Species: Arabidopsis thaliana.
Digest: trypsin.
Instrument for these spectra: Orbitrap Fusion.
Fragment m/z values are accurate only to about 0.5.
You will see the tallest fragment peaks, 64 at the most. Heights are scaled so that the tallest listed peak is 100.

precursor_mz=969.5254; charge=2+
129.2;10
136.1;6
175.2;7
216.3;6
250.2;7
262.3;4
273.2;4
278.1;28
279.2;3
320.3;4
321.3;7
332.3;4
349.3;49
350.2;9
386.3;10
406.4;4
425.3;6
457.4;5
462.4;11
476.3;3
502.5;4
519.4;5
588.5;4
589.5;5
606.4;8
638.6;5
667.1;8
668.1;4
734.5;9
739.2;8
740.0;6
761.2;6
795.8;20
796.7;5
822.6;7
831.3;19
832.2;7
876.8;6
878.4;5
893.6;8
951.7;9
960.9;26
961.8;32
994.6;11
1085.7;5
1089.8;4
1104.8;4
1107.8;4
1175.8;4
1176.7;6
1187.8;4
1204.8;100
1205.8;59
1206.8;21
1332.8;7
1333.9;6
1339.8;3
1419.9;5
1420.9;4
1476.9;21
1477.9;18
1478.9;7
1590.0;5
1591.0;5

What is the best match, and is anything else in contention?
* NYAIGSKPLTAALNVYSR 99%

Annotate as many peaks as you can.
imm(Y): 136.1
y1: 175.2
a2: 250.2
y2: 262.3
b2: 278.1
a3: 321.3
b3-NH3: 332.3
b3: 349.3
b3 M+1: 350.2
y3: 425.3
b4: 462.4
b5: 519.4
b6-H2O: 588.5
b6-NH3: 589.5
b6: 606.4
y5: 638.6
y12++: 667.1
b7: 734.5
y14++: 739.2
y15++: 795.8
y7: 822.6
y16++ or b8: 831.3
y8: 893.6
precursor-H2O++: 960.9
y9: 994.6
y10-H2O: 1089.8
y10: 1107.8
y11: 1204.8
y11 M+1: 1205.8
y12: 1332.8
y12 M+1: 1333.9
y13: 1419.9
y13 M+1: 1420.9
y14: 1476.9
y14 M+1: 1477.9
y15: 1590.0
y15 M+1: 1591.0

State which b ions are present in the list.
b2, b3, b4, b5, b6 and b7.